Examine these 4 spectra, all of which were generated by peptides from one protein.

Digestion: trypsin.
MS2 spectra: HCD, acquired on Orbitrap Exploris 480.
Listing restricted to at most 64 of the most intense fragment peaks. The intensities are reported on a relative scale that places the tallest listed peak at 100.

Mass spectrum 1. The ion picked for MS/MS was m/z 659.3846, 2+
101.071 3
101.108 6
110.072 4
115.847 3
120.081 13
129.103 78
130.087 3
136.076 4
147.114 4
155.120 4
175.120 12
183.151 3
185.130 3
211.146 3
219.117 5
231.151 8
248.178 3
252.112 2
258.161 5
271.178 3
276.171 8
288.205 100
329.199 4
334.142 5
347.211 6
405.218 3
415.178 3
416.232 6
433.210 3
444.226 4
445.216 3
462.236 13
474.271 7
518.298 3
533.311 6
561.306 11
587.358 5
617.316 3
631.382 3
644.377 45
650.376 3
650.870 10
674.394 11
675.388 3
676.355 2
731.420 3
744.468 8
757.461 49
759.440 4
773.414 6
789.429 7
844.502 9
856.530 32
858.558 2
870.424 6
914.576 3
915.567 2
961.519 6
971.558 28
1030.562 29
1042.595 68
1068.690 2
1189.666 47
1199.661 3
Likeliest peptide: KFADVLGIADIR (high)
Explained peaks: 175.120: y(1) | 288.205: y(2) | 474.271: y(4) | 587.358: y(5) | 644.377: y(6) | 757.461: y(7) | 856.530: y(8) | 971.558: y(9) | 1042.595: y(10) | 1189.666: y(11) | 276.171: b(2) | 347.211: b(3) | 462.236: b(4) | 561.306: b(5) | 674.394: b(6) | 731.420: b(7) | 844.502: b(8) | 1030.562: b(10) | 271.178: y(2)-NH3 | 258.161: b(2)-H2O | 329.199: b(3)-H2O | 444.226: b(4)-H2O | 101.108: a(1) | 248.178: a(2) | 533.311: a(5) | 650.376: parent-H2O^2 | 650.870: parent-NH3^2 | 185.130: internal IA | 334.142: internal FAD | 433.210: internal FADV | 120.081: imm. F

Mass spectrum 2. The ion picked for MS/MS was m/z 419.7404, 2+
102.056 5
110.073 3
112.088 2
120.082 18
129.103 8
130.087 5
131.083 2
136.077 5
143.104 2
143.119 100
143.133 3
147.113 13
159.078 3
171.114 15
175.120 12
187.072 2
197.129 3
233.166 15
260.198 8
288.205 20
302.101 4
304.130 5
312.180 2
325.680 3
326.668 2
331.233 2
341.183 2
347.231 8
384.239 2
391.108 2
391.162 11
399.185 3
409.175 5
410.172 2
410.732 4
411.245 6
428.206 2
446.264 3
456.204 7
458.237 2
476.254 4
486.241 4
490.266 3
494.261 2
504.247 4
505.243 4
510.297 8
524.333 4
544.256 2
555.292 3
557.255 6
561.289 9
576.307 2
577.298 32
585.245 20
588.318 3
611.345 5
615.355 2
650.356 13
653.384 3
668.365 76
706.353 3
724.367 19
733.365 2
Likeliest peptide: GLGTYSIK (high)
Explained peaks: 147.113: y(1) | 260.198: y(2) | 347.231: y(3) | 510.297: y(4) | 611.345: y(5) | 668.365: y(6) | 171.114: b(2) | 129.103: y(1)-H2O | 130.087: y(1)-NH3 | 650.356: y(6)-H2O | 325.680: y(6)-H2O^2 | 143.119: a(2) | 410.732: parent-H2O^2 | 131.083: internal GT-CO | 159.078: internal GT | 409.175: internal GTYS | 136.077: imm. Y

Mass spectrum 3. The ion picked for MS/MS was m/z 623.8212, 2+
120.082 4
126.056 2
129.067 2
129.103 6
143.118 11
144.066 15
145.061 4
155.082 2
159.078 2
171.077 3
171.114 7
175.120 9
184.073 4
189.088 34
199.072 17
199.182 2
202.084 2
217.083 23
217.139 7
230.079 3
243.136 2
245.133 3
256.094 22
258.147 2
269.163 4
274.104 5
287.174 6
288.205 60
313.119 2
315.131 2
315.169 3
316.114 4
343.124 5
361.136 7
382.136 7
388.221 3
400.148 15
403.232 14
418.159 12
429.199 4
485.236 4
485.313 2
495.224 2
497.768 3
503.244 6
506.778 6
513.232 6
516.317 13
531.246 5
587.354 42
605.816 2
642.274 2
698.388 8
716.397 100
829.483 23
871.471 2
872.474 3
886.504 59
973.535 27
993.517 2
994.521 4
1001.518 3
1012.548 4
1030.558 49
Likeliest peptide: DTGSGIEALDLR (high)
Explained peaks: 175.120: y(1) | 288.205: y(2) | 403.232: y(3) | 516.317: y(4) | 587.354: y(5) | 716.397: y(6) | 829.483: y(7) | 886.504: y(8) | 973.535: y(9) | 1030.558: y(10) | 217.083: b(2) | 274.104: b(3) | 361.136: b(4) | 418.159: b(5) | 531.246: b(6) | 698.388: y(6)-H2O | 1012.548: y(10)-H2O | 506.778: y(10)-H2O^2 | 199.072: b(2)-H2O | 256.094: b(3)-H2O | 343.124: b(4)-H2O | 400.148: b(5)-H2O | 513.232: b(6)-H2O | 642.274: b(7)-H2O | 189.088: a(2) | 143.118: internal GI-CO | 145.061: internal GS | 159.078: internal TG | 171.114: internal GI | 184.073: internal GSG-H2O | 202.084: internal GSG | 243.136: internal IE | 258.147: internal SGI | 315.169: internal GSGI | 429.199: internal EALD

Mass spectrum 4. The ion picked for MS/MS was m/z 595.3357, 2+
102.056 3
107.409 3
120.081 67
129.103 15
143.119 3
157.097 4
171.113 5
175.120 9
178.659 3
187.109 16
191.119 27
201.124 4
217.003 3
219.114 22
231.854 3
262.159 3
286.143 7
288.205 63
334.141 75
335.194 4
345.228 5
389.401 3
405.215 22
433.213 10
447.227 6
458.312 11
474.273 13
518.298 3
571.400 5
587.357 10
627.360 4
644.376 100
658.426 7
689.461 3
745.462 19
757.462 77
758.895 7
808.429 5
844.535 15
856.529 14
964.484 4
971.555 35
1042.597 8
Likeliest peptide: FADVLGIADIR (high)
Explained peaks: 175.120: y(1) | 288.205: y(2) | 474.273: y(4) | 587.357: y(5) | 644.376: y(6) | 757.462: y(7) | 856.529: y(8) | 971.555: y(9) | 1042.597: y(10) | 219.114: b(2) | 334.141: b(3) | 433.213: b(4) | 191.119: a(2) | 405.215: a(4) | 143.119: internal LG-CO | 171.113: internal LG | 286.143: internal ADV | 120.081: imm. F

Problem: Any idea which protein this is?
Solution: Sensor histidine kinase (C3Y92_04185, A0A4P6HH90, Solidesulfovibrio carbinolicus).

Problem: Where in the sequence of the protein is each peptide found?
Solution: KFADVLGIADIR (59-70), FADVLGIADIR (60-70), DTGSGIEALDLR (126-137), GLGTYSIK (341-348).

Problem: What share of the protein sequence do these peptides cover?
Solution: The protein has 384 residues and they cover 32 of them (8%).